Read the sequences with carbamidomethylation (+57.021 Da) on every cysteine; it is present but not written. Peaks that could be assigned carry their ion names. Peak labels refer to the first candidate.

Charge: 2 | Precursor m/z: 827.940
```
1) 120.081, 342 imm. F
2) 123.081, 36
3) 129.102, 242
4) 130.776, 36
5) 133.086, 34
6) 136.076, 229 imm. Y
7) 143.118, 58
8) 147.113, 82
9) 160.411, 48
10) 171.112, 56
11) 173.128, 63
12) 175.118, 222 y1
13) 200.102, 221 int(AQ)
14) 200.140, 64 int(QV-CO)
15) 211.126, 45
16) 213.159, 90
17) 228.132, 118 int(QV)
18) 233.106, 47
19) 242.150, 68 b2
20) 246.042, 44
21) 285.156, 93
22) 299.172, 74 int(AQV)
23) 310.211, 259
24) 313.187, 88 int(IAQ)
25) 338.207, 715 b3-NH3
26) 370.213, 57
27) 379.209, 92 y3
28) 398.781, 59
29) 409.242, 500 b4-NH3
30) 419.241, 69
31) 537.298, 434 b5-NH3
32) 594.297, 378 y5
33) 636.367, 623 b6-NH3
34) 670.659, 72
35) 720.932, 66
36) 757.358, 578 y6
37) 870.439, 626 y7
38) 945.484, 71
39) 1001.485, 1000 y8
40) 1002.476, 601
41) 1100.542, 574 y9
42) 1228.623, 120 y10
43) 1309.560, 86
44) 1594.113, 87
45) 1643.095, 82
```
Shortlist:
1) QLIAQVMLYSQGFR isolated at M+1 [90%]
Chemical formula: C75H120N20O20S
Explained intensity: 74%
Neutral mass: 1653.865 Da (M+1 peak)

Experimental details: The biological source of the sample is Homo sapiens. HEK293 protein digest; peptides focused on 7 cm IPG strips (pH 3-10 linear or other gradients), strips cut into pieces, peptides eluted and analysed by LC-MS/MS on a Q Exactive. Protein cleavage by trypsin. Peptides were fragmented with HCD.